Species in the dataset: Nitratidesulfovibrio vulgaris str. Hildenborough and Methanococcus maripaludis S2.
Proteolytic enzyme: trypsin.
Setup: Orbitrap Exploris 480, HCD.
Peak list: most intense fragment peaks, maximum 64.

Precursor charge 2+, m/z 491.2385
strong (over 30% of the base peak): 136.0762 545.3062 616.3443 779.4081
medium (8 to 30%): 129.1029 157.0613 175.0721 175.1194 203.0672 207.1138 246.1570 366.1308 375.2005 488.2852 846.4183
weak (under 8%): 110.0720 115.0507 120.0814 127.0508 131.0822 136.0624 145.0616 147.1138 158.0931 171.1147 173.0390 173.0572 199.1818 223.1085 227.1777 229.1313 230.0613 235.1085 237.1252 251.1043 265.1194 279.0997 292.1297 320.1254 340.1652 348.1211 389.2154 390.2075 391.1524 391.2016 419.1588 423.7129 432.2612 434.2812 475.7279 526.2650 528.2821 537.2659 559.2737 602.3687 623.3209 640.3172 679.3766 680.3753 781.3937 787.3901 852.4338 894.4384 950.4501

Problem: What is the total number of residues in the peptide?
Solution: Length: 9 residues.

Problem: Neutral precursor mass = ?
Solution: Computed: 980.462 Da. Method: (m/z − 1.00728) × 2.

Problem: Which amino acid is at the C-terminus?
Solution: Residue: arginine (R).

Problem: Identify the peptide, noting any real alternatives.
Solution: SDYAGLEAR
Certainty: 0.99

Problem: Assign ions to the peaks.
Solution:
136.0762 immonium Y
158.0931 y1-NH3
171.1147 internal-GL
175.0721 a2
175.1194 y1
203.0672 b2
207.1138 internal-YA-CO
229.1313 y2-NH3
235.1085 internal-YA
246.1570 y2
251.1043 internal-DY-CO
279.0997 internal-DY
292.1297 internal-YAG
348.1211 b3-H2O
366.1308 b3
375.2005 y3
390.2075 y7^2
419.1588 b4-H2O
488.2852 y4
528.2821 y5-NH3
545.3062 y5
616.3443 y6
779.4081 y7
894.4384 y8
Probably mixed in: DGSYTYFNHNQK [z=3] - y1 147.1138, b2 173.0572, y3 389.2154, y5 640.3172, y6 787.3901, y7 950.4501